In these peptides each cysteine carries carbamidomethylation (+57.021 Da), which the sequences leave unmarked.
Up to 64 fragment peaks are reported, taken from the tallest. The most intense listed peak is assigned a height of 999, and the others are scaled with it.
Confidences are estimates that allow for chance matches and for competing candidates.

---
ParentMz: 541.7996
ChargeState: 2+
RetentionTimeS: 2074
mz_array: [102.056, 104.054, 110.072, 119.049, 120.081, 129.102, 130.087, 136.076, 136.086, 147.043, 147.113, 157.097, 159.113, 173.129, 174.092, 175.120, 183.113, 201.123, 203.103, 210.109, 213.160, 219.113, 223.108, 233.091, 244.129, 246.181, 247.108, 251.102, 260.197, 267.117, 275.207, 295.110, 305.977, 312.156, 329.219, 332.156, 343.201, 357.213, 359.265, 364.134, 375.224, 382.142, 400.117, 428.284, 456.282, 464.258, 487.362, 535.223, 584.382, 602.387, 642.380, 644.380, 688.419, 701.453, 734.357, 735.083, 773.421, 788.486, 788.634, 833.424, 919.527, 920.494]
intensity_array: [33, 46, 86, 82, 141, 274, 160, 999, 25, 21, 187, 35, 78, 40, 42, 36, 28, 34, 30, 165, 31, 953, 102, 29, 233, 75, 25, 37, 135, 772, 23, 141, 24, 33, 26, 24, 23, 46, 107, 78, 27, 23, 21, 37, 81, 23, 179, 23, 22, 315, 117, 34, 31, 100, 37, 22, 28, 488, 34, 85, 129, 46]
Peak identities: y1 147.113; y2 246.181; y3 359.265; y4 487.362; y5 602.387; y6 701.453; y7 788.486; y8 919.527; b2 295.110; b3 382.142; y1-H2O 129.102; y1-NH3 130.087; y5-H2O 584.382; b3-H2O 364.134; a2 267.117; IV internal 213.160; DK internal 244.129; DKI internal 357.213; VDKI internal 456.282; imm(M) 104.054; imm(Y) 136.076
Candidate: YMSVDKIVK (99%)
Chemical formula: C49H83N11O14S | Monoisotopic mass: 1081.5842 Da | Explained intensity: 61% | Cleavages seen: 8 of 8 | Protein match: Electron transfer flavoprotein small subunit (etfB1, Q188I4) | Protein positions: 187-195 | Taxon: Clostridioides difficile | Precursor neutral mass: 1081.585 Da | Order taken from the database: none

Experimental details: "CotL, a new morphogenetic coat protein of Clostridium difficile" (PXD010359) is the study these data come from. Species sampled: Clostridioides difficile 630. Conditions of this sample: strain: 630; material: spores; extract: total spore proteins, urea 8 M. Proteolytic enzyme: trypsin. Peptides were fragmented with HCD and the spectra were recorded on Q Exactive HF.